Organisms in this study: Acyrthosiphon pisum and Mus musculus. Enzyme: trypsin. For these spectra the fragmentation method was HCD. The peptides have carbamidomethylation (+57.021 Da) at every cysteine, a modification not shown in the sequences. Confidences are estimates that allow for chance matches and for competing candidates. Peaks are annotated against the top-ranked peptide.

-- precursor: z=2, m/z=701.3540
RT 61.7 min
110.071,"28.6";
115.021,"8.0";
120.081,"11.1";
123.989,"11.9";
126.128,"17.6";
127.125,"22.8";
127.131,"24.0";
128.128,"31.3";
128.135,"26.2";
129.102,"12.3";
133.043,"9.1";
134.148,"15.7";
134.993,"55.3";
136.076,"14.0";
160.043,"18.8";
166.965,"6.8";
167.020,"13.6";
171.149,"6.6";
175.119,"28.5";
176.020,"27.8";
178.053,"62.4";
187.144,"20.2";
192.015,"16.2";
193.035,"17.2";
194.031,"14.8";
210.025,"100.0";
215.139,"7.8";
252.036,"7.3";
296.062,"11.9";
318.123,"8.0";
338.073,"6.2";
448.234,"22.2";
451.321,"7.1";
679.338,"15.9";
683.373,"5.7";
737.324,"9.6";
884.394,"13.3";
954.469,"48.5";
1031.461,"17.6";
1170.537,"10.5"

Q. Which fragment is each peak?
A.
mz,ion
175.119,y1 +R
448.234,y3 +IC
737.324,y6 +SSD
884.394,y7 +F
1031.461,y8 +F
215.139,b2 +TL
954.469,b8
318.123,y2-17
1170.537,y9-17
187.144,a2
120.081,imm F
133.043,imm C(cam)

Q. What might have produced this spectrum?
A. TLRFFSSDICR
Match confidence: confident, 99%

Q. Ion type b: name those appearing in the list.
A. b2 and b8.

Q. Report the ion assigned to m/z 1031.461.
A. The annotation at m/z 1031.461 is y8, which stands for the last 8 residues (FFSSDICR), charge 1+.

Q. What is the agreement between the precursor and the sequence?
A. theoretical_mz=701.3508; error=+4.5 ppm.